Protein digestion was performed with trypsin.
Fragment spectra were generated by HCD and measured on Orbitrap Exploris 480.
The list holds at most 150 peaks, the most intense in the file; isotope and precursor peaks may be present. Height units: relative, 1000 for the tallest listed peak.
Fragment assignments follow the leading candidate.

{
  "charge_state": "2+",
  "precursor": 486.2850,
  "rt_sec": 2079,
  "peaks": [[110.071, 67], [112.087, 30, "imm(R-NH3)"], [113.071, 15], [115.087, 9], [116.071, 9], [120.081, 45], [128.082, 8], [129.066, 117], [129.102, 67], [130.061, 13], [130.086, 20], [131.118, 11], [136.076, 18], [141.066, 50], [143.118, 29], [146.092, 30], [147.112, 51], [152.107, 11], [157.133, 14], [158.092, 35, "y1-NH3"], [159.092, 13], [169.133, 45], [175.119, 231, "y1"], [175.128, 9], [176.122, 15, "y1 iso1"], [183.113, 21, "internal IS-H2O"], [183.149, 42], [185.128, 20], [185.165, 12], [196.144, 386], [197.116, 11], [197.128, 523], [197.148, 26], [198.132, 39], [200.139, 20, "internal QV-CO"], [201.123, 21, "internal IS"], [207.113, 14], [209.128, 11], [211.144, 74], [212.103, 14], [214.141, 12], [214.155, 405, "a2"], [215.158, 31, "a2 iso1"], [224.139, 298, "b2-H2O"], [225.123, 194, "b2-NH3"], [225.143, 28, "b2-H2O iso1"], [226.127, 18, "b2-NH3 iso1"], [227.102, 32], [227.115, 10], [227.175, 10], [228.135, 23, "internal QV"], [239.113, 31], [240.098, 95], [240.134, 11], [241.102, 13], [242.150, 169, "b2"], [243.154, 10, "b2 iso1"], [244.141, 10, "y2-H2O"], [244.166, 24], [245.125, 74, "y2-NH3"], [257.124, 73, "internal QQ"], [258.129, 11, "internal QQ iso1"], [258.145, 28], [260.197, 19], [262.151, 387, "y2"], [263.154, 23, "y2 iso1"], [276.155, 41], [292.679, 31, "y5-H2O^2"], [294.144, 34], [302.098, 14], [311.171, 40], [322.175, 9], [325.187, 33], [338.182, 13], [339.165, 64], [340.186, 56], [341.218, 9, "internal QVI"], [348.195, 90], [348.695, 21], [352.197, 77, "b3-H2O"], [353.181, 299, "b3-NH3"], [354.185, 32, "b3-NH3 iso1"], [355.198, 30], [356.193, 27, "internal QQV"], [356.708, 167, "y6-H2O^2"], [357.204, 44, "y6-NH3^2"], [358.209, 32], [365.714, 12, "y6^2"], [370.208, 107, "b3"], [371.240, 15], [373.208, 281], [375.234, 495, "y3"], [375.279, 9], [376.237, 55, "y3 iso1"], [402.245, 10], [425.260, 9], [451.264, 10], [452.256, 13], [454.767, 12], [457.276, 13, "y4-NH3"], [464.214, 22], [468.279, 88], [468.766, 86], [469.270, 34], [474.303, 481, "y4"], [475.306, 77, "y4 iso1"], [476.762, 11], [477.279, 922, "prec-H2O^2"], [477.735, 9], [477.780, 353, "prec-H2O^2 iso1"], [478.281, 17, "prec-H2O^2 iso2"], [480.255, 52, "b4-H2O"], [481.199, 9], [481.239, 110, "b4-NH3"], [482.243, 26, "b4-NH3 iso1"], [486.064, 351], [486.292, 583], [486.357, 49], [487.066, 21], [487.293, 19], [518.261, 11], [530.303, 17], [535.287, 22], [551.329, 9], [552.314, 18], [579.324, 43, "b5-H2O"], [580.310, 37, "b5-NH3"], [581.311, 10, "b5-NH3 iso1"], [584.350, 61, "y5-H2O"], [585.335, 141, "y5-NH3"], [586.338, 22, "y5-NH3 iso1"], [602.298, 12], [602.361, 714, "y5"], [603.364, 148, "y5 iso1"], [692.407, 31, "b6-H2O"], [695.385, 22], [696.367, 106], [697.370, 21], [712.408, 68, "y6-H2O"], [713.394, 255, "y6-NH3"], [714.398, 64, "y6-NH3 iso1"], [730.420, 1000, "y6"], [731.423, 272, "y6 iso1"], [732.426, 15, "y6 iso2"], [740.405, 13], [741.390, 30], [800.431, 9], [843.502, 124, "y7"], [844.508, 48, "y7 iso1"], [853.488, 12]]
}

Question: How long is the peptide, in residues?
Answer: Residue count: 8.

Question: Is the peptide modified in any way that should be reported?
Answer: Modifications to report: none.

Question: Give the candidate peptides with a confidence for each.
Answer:
  QLQQVISR (99%)

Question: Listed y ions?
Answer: y1, y2, y3, y4, y5, y6 and y7.

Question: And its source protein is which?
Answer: Napin-3 (P80208, Brassica napus), residues 88 to 95 (shared; other genes: 13).

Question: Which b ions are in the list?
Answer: b2 and b3.

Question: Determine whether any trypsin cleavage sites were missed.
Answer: No site was missed.